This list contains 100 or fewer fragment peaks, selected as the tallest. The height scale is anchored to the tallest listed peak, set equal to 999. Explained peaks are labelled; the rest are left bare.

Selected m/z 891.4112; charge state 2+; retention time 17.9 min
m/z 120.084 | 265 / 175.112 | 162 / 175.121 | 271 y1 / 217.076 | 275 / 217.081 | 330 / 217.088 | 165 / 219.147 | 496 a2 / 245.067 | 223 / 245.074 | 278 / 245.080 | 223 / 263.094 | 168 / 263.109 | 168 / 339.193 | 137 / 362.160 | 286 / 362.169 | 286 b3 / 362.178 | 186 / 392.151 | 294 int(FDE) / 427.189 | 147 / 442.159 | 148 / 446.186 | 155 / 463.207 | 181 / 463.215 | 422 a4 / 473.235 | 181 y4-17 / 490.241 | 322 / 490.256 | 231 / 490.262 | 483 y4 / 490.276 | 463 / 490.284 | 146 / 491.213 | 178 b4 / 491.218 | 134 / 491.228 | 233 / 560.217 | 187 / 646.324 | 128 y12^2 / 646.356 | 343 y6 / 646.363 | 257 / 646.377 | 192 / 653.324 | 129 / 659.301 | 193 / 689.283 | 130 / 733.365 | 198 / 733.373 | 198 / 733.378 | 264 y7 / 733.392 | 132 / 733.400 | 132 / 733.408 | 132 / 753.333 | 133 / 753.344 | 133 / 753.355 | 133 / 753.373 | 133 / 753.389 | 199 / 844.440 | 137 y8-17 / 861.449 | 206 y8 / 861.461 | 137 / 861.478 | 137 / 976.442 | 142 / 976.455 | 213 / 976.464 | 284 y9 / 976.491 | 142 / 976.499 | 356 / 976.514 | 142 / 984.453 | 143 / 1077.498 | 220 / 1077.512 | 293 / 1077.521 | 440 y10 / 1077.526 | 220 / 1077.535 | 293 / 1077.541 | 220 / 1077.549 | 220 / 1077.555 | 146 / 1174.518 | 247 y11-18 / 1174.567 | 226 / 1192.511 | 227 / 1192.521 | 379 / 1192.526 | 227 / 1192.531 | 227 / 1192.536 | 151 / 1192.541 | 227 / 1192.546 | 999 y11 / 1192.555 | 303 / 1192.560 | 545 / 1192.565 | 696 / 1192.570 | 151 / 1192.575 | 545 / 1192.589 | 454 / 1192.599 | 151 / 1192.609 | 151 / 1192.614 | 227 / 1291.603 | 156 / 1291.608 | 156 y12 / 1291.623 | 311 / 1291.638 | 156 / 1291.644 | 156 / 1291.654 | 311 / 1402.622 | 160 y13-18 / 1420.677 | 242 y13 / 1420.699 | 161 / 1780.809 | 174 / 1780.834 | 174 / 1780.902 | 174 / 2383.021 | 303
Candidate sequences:
* VFDEVDTDQSGVLSDR, 99%
Precursor error: -2.1 ppm
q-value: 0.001
From protein: N-acetylglucosamine-1-phosphotransferase subunits alpha/beta (GNPTAB, Q3T906)
Observed mass: 1780.808 Da

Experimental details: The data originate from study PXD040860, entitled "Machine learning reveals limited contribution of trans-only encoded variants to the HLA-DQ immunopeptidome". The analysed material came from Homo sapiens. Conditions of this sample: run type: fraction series; strain: IHW09093; material: HLA-homozygous B lymphoblastoid cells; medium: RPMI with 15% fetal bovine serum and sodium pyruvate; extract: HLA-DQ-bound peptides (SPVL3 antibody affinity eluate); fraction: RP-HPLC fraction 20. Proteolytic digestion was not part of the sample preparation. Run on TripleTOF 5600.